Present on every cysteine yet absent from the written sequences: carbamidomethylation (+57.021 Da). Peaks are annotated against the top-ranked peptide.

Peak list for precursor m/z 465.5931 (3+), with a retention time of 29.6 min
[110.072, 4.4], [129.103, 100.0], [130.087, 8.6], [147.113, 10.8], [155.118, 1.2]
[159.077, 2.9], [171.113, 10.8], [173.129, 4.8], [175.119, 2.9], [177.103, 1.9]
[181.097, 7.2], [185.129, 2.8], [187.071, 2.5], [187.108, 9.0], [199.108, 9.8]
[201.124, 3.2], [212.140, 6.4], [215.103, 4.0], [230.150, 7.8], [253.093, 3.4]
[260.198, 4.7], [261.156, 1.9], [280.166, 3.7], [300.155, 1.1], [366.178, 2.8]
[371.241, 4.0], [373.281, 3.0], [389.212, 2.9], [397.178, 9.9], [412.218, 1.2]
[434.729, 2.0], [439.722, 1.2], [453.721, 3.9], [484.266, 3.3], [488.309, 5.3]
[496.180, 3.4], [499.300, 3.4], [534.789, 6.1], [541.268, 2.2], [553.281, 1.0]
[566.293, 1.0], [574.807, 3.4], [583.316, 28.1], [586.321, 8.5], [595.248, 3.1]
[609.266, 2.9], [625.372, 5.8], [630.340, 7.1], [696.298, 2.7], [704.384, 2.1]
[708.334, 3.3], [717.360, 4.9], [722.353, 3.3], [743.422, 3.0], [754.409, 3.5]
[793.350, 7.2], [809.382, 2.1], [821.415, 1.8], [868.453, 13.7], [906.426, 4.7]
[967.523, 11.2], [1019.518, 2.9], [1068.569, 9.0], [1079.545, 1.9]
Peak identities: imm(H) = 110.07 | y1-18 = 129.10 | y1-17 = 130.09 | y1 = 147.11 | b2-18 = 212.14 | b2 = 230.15 | y2 = 260.20 | internal HDL = 366.18 | y3 = 373.28 | y10^3 = 389.21 | internal PTVN = 412.22 | y7^2 = 434.73 | y8^2 = 484.27 | y4 = 488.31 | internal NEHD = 496.18 | y9^2 = 534.79 | y10-17^2 = 574.81 | y10^2 = 583.32 | y5 = 625.37 | y6 = 754.41 | y7 = 868.45 | y8 = 967.52 | y9 = 1068.57
Candidates:
* TKPTVNEHDLLK [0.99]
Modified residues: none; Elemental formula: C61H103N17O20; Theoretical neutral mass: 1393.7565 Da; Mass error: +0.7 ppm; Matched intensity: 60%; Taxon: Homo sapiens

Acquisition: The sample comes from Homo sapiens. Dissociation method: HCD.